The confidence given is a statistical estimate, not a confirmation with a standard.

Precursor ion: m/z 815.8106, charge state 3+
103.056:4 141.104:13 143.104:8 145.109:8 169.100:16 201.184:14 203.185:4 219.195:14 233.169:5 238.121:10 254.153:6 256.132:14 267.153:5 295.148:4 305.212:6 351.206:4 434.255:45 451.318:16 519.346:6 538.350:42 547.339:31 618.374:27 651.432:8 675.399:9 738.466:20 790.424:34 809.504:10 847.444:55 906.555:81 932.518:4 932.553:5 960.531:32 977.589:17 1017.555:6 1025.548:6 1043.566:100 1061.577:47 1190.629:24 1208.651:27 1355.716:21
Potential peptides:
* (+304.21)-EIAGDGLTFFIAPASISK(+304.21) (prob. 99%)
Modifications: an iTRAQ 8-plex tag on the N-terminus and an iTRAQ 8-plex tag on K18; Molecular formula: C99[13C]14H181N25[15N]2O32; Error: +13.2 ppm; Matched intensity: 81%; Bonds covered: 17 of 17; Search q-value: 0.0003; Organism: Arachis hypogaea; Residues whose order the peaks leave open: none
Marked peaks:
103.056 4 none
141.104 13 none
143.104 8 none
145.109 8 none
169.100 16 none
201.184 14 none
203.185 4 none
219.195 14 none
233.169 5 none
238.121 10 none
254.153 6 none
256.132 14 none
267.153 5 none
295.148 4 none
305.212 6 cleaved tag
351.206 4 none
434.255 45 b1+
451.318 16 y1+
519.346 6 a2+
538.350 42 y2+
547.339 31 b2+
618.374 27 b3+
651.432 8 y3+
675.399 9 b4+
738.466 20 y4+
790.424 34 b5+
809.504 10 y5+
847.444 55 b6+
906.555 81 y6+
932.518 4 none
932.553 5 none
960.531 32 b7+
977.589 17 y7+
1017.555 6 none
1025.548 6 none
1043.566 100 b8-H2O+
1061.577 47 b8+
1190.629 24 b9-H2O+
1208.651 27 b9+
1355.716 21 b10+

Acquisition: The sample comes from Arachis hypogaea. The sample: run type: fraction series; material: shell; extract: high-pH reversed-phase peptide fraction; itraq channels: mixed treatment conditions. Digestion of the proteins employed trypsin. The spectra were recorded on TripleTOF 5600.